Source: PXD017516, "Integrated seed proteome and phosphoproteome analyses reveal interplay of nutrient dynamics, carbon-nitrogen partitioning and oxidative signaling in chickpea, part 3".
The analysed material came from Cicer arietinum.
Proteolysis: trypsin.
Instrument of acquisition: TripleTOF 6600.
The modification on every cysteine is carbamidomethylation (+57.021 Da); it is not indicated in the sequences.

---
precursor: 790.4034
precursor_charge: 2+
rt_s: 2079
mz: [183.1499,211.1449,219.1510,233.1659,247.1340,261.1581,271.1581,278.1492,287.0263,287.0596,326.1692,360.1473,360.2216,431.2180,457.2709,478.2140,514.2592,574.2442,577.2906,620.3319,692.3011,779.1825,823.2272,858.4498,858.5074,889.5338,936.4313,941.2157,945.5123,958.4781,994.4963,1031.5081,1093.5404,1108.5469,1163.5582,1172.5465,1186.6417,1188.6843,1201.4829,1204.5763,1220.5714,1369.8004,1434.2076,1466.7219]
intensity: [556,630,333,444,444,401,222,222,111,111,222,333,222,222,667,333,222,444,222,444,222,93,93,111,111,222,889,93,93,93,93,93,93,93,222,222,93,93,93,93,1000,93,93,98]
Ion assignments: 1220.5714 = y11; 936.4313 = y8; 233.1659 = a2; 261.1581 = b2; 478.2140 = y4; 360.2216 = b3; 514.2592 = b5-NH3; 577.2906 = y5; 692.3011 = y6; 1163.5582 = y10; 1466.7219 = y13; 1031.5081 = y9-H2O
Plausible peptides:
  IFVGNLPFDVDSEK 99%
Monoisotopic mass: 1578.7930 Da
Source protein: 28 kDa ribonucleoprotein, chloroplastic (LOC101499157, A0A1S2Z6C6)
Protein positions: 123-136
Neutral mass: 1578.792 Da
Order taken from the database: N5-L6, P7-F8, D11-K14